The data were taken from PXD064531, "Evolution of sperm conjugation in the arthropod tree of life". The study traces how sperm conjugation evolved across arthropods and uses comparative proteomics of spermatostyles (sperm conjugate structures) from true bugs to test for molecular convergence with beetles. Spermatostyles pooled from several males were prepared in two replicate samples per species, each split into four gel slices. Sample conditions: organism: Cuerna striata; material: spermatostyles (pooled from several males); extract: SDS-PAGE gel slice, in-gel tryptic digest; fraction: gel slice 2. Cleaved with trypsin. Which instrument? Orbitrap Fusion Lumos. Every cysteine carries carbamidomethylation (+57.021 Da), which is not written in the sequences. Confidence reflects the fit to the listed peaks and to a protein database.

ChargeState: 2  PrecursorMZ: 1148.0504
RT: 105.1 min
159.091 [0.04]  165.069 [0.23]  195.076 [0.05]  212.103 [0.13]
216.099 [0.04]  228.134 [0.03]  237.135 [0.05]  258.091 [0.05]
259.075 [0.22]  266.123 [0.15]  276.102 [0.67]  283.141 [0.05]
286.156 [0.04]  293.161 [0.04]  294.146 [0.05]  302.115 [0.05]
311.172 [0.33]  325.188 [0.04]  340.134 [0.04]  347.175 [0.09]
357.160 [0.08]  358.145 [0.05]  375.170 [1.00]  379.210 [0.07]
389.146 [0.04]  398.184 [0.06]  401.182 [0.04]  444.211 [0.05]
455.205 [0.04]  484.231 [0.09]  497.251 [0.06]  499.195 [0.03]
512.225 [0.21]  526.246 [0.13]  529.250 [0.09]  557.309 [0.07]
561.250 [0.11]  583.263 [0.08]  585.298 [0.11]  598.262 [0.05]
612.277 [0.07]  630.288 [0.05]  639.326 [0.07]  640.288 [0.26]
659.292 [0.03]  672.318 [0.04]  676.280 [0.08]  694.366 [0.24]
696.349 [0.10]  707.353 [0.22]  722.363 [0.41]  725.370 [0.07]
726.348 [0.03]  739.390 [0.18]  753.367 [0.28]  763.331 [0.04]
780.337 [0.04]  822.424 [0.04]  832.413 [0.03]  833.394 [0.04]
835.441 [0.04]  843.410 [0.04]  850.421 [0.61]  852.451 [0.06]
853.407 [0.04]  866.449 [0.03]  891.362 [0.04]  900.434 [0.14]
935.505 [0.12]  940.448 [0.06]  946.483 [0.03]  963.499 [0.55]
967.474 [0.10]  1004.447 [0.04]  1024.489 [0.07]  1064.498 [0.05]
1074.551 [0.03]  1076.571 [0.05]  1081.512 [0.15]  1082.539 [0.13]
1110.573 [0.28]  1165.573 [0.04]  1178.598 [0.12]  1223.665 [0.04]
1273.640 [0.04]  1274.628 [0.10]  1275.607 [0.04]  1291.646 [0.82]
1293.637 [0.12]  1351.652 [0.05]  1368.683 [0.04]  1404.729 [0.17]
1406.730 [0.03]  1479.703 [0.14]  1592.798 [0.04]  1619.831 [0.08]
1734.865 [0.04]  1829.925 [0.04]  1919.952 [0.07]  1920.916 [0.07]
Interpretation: M[Oxidation]QVWDSQLPIGGPYHQIFY
ID confidence: high
Formula: C108H151N25O29S | Calculated mass: 2294.0830 Da | Precursor mass error: +1.4 ppm | Intensity explained: 48% | Backbone bonds with an ion: 11 of 18 | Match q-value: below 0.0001
Marked peaks: 159.091 -> imm W | 212.103 -> b2-CH4SO | 228.134 -> int. IGG | 258.091 -> b2-H2O | 259.075 -> b2-NH3 | 276.102 -> b2 | 311.172 -> b3-CH4SO | 325.188 -> int. PIGG | 347.175 -> a3 | 357.160 -> b3-H2O | 358.145 -> b3-NH3 | 375.170 -> b3 | 379.210 -> int. HQI | 389.146 -> int. WDS | 398.184 -> int. PYH | 401.182 -> int. VWD | 444.211 -> int. DSQL | 455.205 -> int. GPYH | 497.251 -> b4-CH4SO | 561.250 -> b4 | 612.277 -> b5-CH4SO | 639.326 -> int. PYHQI | 676.280 -> b5 | 694.366 -> y12-NH3²⁺ | 707.353 -> y5 | 891.362 -> b7 | 940.448 -> b8-CH4SO | 967.474 -> y7 | 1004.447 -> b8 | 1024.489 -> y8 | 1064.498 -> y9-NH3 | 1074.551 -> y18²⁺ | 1081.512 -> y9 | 1274.628 -> y11-NH3 | 1291.646 -> y11 | 1404.729 -> y12 | 1619.831 -> y14 | 1734.865 -> y15 | 1920.916 -> y16